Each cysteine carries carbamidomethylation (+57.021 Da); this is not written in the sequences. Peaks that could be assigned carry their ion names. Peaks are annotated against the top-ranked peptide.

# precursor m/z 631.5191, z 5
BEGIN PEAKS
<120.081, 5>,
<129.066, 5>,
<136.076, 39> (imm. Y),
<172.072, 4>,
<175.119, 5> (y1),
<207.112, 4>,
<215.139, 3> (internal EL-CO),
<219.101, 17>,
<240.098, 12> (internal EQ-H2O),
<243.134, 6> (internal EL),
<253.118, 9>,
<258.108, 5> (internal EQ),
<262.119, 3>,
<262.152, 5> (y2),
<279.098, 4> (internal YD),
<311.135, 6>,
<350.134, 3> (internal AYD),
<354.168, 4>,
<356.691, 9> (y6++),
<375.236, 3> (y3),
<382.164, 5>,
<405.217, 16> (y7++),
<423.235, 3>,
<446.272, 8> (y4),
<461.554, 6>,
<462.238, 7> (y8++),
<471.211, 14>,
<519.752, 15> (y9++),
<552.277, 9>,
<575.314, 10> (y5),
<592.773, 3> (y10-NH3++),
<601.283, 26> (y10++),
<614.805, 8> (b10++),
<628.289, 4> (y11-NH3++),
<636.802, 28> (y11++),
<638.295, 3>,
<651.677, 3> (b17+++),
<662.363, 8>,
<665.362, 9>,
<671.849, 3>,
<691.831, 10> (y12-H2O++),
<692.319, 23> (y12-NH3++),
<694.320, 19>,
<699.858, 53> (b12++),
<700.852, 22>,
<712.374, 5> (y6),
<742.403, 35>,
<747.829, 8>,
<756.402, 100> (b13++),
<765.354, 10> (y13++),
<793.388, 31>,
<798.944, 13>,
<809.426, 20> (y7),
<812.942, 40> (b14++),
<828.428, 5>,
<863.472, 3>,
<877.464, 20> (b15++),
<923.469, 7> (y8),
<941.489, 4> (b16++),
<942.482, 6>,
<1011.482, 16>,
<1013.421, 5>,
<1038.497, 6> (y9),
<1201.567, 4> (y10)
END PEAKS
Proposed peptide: SRLNQSQREELGLIEQAYDNPHEALSR
Reliability: almost certain, 99%
Mods: none; Theoretical neutral mass: 3152.5599 Da; Explained intensity: 65%; Protein: Pre-mRNA-processing-splicing factor 8 (PRPF8, Q6P2Q9); Location: 854-880; Taxon: Homo sapiens; Neutral mass: 3152.559 Da

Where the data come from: The sample was taken from Homo sapiens. Digestion protease: trypsin. The peptide ions were fragmented by HCD.